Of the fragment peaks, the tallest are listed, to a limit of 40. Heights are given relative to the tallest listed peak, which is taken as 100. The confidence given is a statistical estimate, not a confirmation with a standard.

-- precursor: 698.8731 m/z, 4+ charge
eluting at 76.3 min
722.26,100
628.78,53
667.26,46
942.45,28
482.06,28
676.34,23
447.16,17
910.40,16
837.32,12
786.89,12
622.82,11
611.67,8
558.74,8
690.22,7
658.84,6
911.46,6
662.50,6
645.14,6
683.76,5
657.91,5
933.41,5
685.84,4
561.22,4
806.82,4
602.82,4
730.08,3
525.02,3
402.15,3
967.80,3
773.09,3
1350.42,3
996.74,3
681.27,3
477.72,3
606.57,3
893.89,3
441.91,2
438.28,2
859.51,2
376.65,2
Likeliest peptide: HTEPNETTPLTEPEK[+229.1629]GPVETK[+229.1629]
Confidence: high, 99%
Mods: a TMT 6/10/11-plex tag on K15 and a TMT 6/10/11-plex tag on K21
Theoretical neutral mass: 2791.4645 Da
Intensity explained: 66%
From protein: Isoform 2 of Neural cell adhesion molecule 1 (Ncam1, P13595-2)
Protein positions: 796-816
Taxon: Mus musculus
Precursor neutral mass: 2791.463 Da
Fragment ions:
722.26,100 "y9++"
628.78,53 "y13+++"
667.26,46 "b12-H2O++ or b12-NH3++"
942.45,28 "y13++"
482.06,28 "?"
676.34,23 "?"
447.16,17 "b4-H2O+"
910.40,16 "b8+"
837.32,12 "y11++"
786.89,12 "y10++"
622.82,11 "y13-NH3+++ or y13-H2O+++"
611.67,8 "?"
558.74,8 "?"
690.22,7 "?"
658.84,6 "?"
911.46,6 "b8+ isotope"
662.50,6 "?"
645.14,6 "?"
683.76,5 "?"
657.91,5 "?"
933.41,5 "?"
685.84,4 "?"
561.22,4 "?"
806.82,4 "?"
602.82,4 "?"
730.08,3 "?"
525.02,3 "?"
402.15,3 "?"
967.80,3 "b15++"
773.09,3 "?"
1350.42,3 "?"
996.74,3 "?"
681.27,3 "?"
477.72,3 "?"
606.57,3 "?"
893.89,3 "?"
441.91,2 "?"
438.28,2 "?"
859.51,2 "y6+"
376.65,2 "?"

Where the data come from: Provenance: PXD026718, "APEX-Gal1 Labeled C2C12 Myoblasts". The sample was taken from Mus musculus. The sample: strain: C2C12; material: myoblast cells; treatment: APEX-galectin-1 proximity labeling; extract: streptavidin enrichment of biotinylated proteins. The protease used was trypsin. Fragmentation by CID; spectra measured on Orbitrap Fusion. Fragments were measured at unit resolution, so match them within 0.5 m/z.